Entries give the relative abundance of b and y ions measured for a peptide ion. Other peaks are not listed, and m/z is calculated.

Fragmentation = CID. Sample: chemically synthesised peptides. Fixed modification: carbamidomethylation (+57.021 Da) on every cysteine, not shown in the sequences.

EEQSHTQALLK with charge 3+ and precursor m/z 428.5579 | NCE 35
147.113|1.27 <y1>
187.144|0.18 <y3^2>
222.663|1.16 <y4^2>
259.092|0.61 <b2>
260.197|1.74 <y2>
286.692|0.27 <y5^2>
306.125|0.03 <b5^2>
337.216|4.25 <y6^2>
356.648|0.62 <b6^2>
373.281|2.73 <y3>
387.151|0.03 <b3>
405.745|14.09 <y7^2>
420.678|0.41 <b7^2>
444.318|7.89 <y4>
449.261|100.00 <y8^2>
456.196|2.45 <b8^2>
512.738|0.62 <b9^2>
513.291|24.72 <y9^2>
569.280|0.57 <b10^2>
572.377|1.12 <y5>
611.242|0.06 <b5>
673.424|0.99 <y6>
712.290|0.17 <b6>

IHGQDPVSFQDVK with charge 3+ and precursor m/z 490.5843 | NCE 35
147.113|0.73 <y1>
154.589|0.05 <b3^2>
181.108|0.02 <y3^2>
218.619|0.11 <b4^2>
245.137|0.42 <y4^2>
246.181|5.01 <y2>
251.150|0.84 <b2>
276.132|1.59 <b5^2>
308.172|0.25 <b3>
318.671|2.57 <y5^2>
324.659|23.82 <b6^2>
362.187|20.17 <y6^2>
374.193|60.16 <b7^2>
411.721|1.27 <y7^2>
417.709|17.96 <b8^2>
436.230|0.69 <b4>
460.248|5.93 <y8^2>
491.243|0.07 <b9^2>
517.761|0.77 <y9^2>
551.257|10.85 <b5>
555.272|2.86 <b10^2>
581.791|0.10 <y10^2>
610.301|1.03 <y11^2>
612.786|7.40 <b11^2>
636.335|11.96 <y5>
648.310|26.61 <b6>
662.320|11.47 <b12^2>
723.367|100.00 <y6>
747.378|12.32 <b7>
822.436|1.40 <y7>
834.410|1.05 <b8>
919.488|0.52 <y8>
981.479|0.10 <b9>
1109.537|0.02 <b10>
1224.564|0.01 <b11>

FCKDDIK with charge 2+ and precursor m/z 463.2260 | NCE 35
147.113|11.40 <y1>
245.629|0.37 <y4^2>
260.197|57.91 <y2>
276.118|0.21 <b4^2>
308.106|21.23 <b2>
309.676|0.60 <y5^2>
333.631|0.75 <b5^2>
375.224|13.54 <y3>
389.692|16.50 <y6^2>
390.173|6.21 <b6^2>
436.201|3.88 <b3>
490.251|11.65 <y4>
551.228|14.83 <b4>
618.346|52.15 <y5>
666.255|100.00 <b5>
778.376|8.58 <y6>
779.339|32.08 <b6>

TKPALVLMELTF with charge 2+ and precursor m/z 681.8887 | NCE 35
230.150|22.06 <b2>
267.134|34.67 <y2>
327.203|1.10 <b3>
362.242|2.41 <b7^2>
380.218|7.95 <y3>
398.240|2.76 <b4>
492.283|7.10 <b9^2>
509.261|22.09 <y4>
511.324|27.69 <b5>
548.825|10.53 <b10^2>
599.349|53.12 <b11^2>
610.392|100.00 <b6>
631.365|2.67 <y11^2>
640.301|27.51 <y5>
723.476|47.12 <b7>
753.385|62.06 <y6>
852.454|27.05 <y7>
854.517|42.65 <b8>
965.538|8.70 <y8>
983.559|39.67 <b9>
1036.575|0.48 <y9>
1096.643|87.40 <b10>
1133.627|97.17 <y10>
1197.691|23.56 <b11>
1261.722|0.08 <y11>

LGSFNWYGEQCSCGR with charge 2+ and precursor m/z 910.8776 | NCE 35
258.145|0.13 <b3>
392.171|4.23 <y3>
405.213|1.19 <b4>
477.182|0.43 <y8^2>
479.203|9.89 <y4>
519.256|3.27 <b5>
639.234|19.57 <y5>
651.753|1.75 <y10^2>
705.336|8.31 <b6>
708.775|2.77 <y11^2>
767.292|24.17 <y6>
782.309|7.11 <y12^2>
825.825|7.33 <y13^2>
854.336|4.50 <y14^2>
868.399|12.61 <b7>
896.335|12.52 <y7>
925.420|0.80 <b8>
953.356|100.00 <y8>
1054.463|5.38 <b9>
1116.420|88.18 <y9>
1182.521|4.54 <b10>
1302.499|29.96 <y10>
1342.552|3.06 <b11>
1416.542|12.94 <y11>
1429.584|2.11 <b12>
1563.610|0.68 <y12>
1589.615|1.41 <b13>
1646.636|1.25 <b14>
1650.642|0.11 <y13>

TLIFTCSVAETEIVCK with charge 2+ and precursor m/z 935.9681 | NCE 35
307.143|24.63 <y2>
328.223|9.06 <b3>
406.212|33.25 <y3>
475.237|6.06 <y8^2>
475.292|6.06 <b4>
519.296|22.02 <y4>
568.287|2.59 <y10^2>
576.339|6.62 <b5>
648.302|22.71 <y11^2>
648.339|22.71 <y5>
698.826|3.02 <y12^2>
736.370|13.64 <b6>
749.386|48.68 <y6>
772.360|25.61 <y13^2>
823.402|8.59 <b7>
828.902|31.62 <y14^2>
878.429|52.39 <y7>
885.444|4.63 <y15^2>
922.470|18.05 <b8>
949.466|100.00 <y8>
993.507|16.86 <b9>
1048.534|20.35 <y9>
1122.550|19.17 <b10>
1135.566|48.56 <y10>
1223.598|9.56 <b11>
1295.597|41.94 <y11>
1352.640|12.07 <b12>
1396.645|38.50 <y12>
1465.724|22.41 <b13>
1543.713|29.20 <y13>
1564.793|15.65 <b14>
1656.797|2.11 <y14>
1724.823|6.07 <b15>

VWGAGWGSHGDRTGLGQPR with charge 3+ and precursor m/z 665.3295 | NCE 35
229.130|0.14 <y4^2>
272.172|2.17 <y2>
286.155|5.28 <b2>
314.182|0.19 <y6^2>
343.176|3.31 <b3>
400.230|0.47 <y3>
414.214|2.03 <b4>
442.757|2.89 <y8^2>
457.252|0.98 <y4>
471.235|1.21 <b5>
498.228|0.57 <b10^2>
500.270|0.69 <y9^2>
528.781|3.29 <y10^2>
570.336|18.43 <y5>
597.310|3.17 <y11^2>
633.792|3.26 <b12^2>
640.826|2.35 <y12^2>
657.314|4.31 <b6>
669.337|0.59 <y13^2>
684.316|0.56 <b13^2>
712.826|0.50 <b14^2>
714.336|0.80 <b7>
728.405|0.88 <y7>
762.377|8.58 <y14^2>
769.368|30.91 <b15^2>
790.887|22.97 <y15^2>
797.879|0.40 <b16^2>
801.368|0.46 <b8>
826.406|8.18 <y16^2>
854.917|100.00 <y17^2>
861.908|1.89 <b17^2>
884.506|1.60 <y8>
910.435|0.49 <b18^2>
938.427|0.82 <b9>
947.956|3.51 <y18^2>
995.448|0.11 <b10>
999.533|0.20 <y9>
1056.554|0.09 <y10>
1110.475|0.48 <b11>
1280.645|0.04 <y12>

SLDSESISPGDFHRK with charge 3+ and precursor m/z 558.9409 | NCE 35
201.123|5.27 <b2>
294.174|0.31 <y4^2>
303.214|0.05 <y2>
316.150|2.38 <b3>
380.198|0.10 <y6^2>
403.182|0.81 <b4>
428.725|1.66 <y7^2>
440.273|0.14 <y3>
472.241|3.20 <y8^2>
528.783|4.33 <y9^2>
532.225|2.13 <b5>
572.299|13.28 <y10^2>
587.341|0.52 <y4>
619.257|0.67 <b6>
636.820|5.91 <y11^2>
680.336|16.48 <y12^2>
686.804|0.14 <b13^2>
702.368|0.33 <y5>
732.341|0.58 <b7>
737.850|100.00 <y13^2>
759.390|0.16 <y6>
764.855|0.33 <b14^2>
794.392|0.73 <y14^2>
819.373|0.48 <b8>
856.442|0.11 <y7>
943.474|0.13 <y8>
1088.474|0.05 <b11>

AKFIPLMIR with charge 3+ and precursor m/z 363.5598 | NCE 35
144.605|0.61 <y2^2>
174.108|0.40 <b3^2>
175.119|4.16 <y1>
200.139|2.37 <b2>
210.125|10.88 <y3^2>
266.667|0.86 <y4^2>
279.176|25.88 <b5^2>
288.203|34.13 <y2>
315.194|52.98 <y5^2>
335.718|76.61 <b6^2>
347.208|5.00 <b3>
371.736|1.02 <y6^2>
401.238|15.81 <b7^2>
419.243|100.00 <y3>
445.270|4.84 <y7^2>
457.780|2.06 <b8^2>
460.292|25.44 <b4>
509.318|1.40 <y8^2>
532.328|14.44 <y4>
557.345|25.34 <b5>
629.380|5.25 <y5>
670.429|11.96 <b6>
742.464|0.04 <y6>
801.469|0.77 <b7>

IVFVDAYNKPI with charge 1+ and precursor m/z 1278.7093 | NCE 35
357.250|0.61 <y3>
360.228|1.44 <b3>
459.297|7.49 <b4>
471.293|9.06 <y4>
574.324|17.47 <b5>
634.356|11.02 <y5>
645.361|48.80 <b6>
705.393|38.38 <y6>
808.424|100.00 <b7>
820.420|14.16 <y7>
919.488|7.50 <y8>
922.467|99.66 <b8>
1050.562|85.99 <b9>
1066.557|21.28 <y9>
1147.615|21.67 <b10>
1165.625|7.59 <y10>

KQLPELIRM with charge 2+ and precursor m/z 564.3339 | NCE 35
234.152|0.07 <b4^2>
257.161|4.04 <b2>
298.674|0.02 <b5^2>
306.159|4.69 <y2>
331.189|0.14 <y5^2>
355.216|0.18 <b6^2>
370.245|14.87 <b3>
379.715|8.44 <y6^2>
411.758|0.16 <b7^2>
419.243|3.32 <y3>
436.257|1.23 <y7^2>
467.298|0.51 <b4>
489.808|5.29 <b8^2>
500.286|2.13 <y8^2>
532.328|7.74 <y4>
596.340|2.24 <b5>
661.370|2.75 <y5>
709.424|1.26 <b6>
758.423|100.00 <y6>
822.508|3.38 <b7>
871.507|49.68 <y7>
978.609|0.57 <b8>
999.566|42.04 <y8>